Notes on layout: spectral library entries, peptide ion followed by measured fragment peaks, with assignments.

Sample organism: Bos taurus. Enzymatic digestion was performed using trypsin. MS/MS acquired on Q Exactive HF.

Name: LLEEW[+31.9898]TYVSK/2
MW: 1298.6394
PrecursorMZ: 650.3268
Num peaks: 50
101.071 6
102.055 8 immonium E
110.071 13
115.087 4
120.081 15
129.102 24 y1-H2O
130.086 10 y1-NH3
136.075 32 immonium Y
143.118 4
147.113 13 y1
173.092 4
173.129 4
175.119 11
175.623 3
199.180 100 a2
200.140 4
201.123 5
204.134 6
212.976 12
214.120 4
215.103 5
215.139 9 internal LE-CO
227.175 42 b2
234.144 16 y2
243.134 6 internal LE
244.164 9
279.224 4
291.166 4
300.156 5
303.558 5
333.212 12 y3
457.278 7
492.888 4
496.273 7 y4
532.209 4
542.184 5
560.196 6
565.229 5
597.321 5 y5
602.364 4
671.377 7
736.365 5
815.391 6 y6
817.386 7
843.455 5
850.557 5
944.436 10 y7
973.586 7
1055.470 5 y8-H2O
1073.480 24 y8
Posterior probability: 90%

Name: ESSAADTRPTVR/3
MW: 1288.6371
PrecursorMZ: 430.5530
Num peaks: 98
98.984 6
101.071 2
102.055 7 a1
107.557 3
107.564 2
110.072 3
112.087 5 immonium R-NH3
113.071 4
114.055 10
114.064 2
115.087 4
116.071 12
126.055 6
129.103 13
130.087 2
131.081 11 internal SA-CO
136.076 4
147.113 3
156.722 1
157.109 2 y1-H2O
158.092 7 y1-NH3
159.076 6 internal SA
171.076 10
173.129 7 internal TV-CO
175.073 2 internal SS
175.119 29 y1
181.062 2
185.165 2
187.144 2
189.087 4 a2
199.072 8 b2-H2O
199.180 2
201.124 3 internal TV
208.953 4
210.952 2
212.954 3
212.979 4
215.114 1
217.083 3 b2
229.130 3
240.098 2
241.130 2
250.084 2
256.131 2
268.093 4
272.134 3
286.105 7 b3-H2O
293.126 2
311.135 5
314.134 2
329.143 2
339.132 4
343.710 2
357.140 5 b4-H2O
360.028 3
361.027 2
365.222 100 y6++
373.182 2 internal DTR
375.534 2
381.195 2
381.537 2
396.198 2
413.222 9
413.914 2
414.210 6
421.234 4
421.733 18
422.735 21 y7++
444.217 2 internal ADTR
449.749 2
458.253 54 y8++
458.324 3
472.289 8 y4
493.772 31 y9++
514.262 3
528.282 4 y10-H2O++
537.288 33 y10++
571.797 2 y11-H2O++
580.804 9 y11++
587.348 2
588.349 4
613.330 4
614.338 7
620.344 4
633.324 2
642.350 2
657.371 4
660.305 2
675.348 2
685.366 5
686.359 2
703.379 5
733.429 3
746.366 2
800.441 2
812.411 2
827.445 2
1061.021 2
Posterior probability: 99%

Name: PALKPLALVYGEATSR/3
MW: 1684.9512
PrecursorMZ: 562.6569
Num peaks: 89
120.081 58
128.107 6
129.102 27
130.086 8
131.082 7
136.076 68 immonium Y
141.102 7 a2
147.113 17
157.132 6
158.093 7 y1-NH3
159.077 6
169.097 13 b2
173.128 76
175.120 24 y1
183.113 5
185.164 9
201.123 26
211.143 7
217.134 6
221.090 11
235.143 8
258.112 5
262.150 16 y2
263.069 21
274.641 6
282.182 18 b3
297.118 6
301.094 10
303.546 6
303.579 6
329.177 5
332.233 11
346.232 7 b7++
348.159 10
361.219 11
363.198 7 y3
368.191 6
376.153 24
376.792 5
381.698 10
381.766 9
388.772 31
395.265 8 internal PLAL
402.771 19 b8++
410.276 15 b4
434.236 29 y4
438.308 13
445.180 7
452.306 7 b9++
463.186 12
475.260 42
488.766 14
489.276 10
491.179 16
548.271 9
553.747 5
558.259 6
564.286 6
576.266 10
615.287 7
620.299 100 y6
620.406 10 b6
622.328 41
622.426 9
656.206 5
691.446 16 b7
716.409 9
720.360 6
723.376 15
728.365 6
744.426 5
745.498 5
762.387 41
763.380 19
774.335 9
780.399 80
783.361 94 y7
790.516 7
792.347 11
804.535 33 b8
875.472 10
879.479 9
882.434 18 y8
903.604 20 b9
967.594 6
976.540 12
1009.469 6
1010.484 17
1091.542 10
Posterior probability: 99%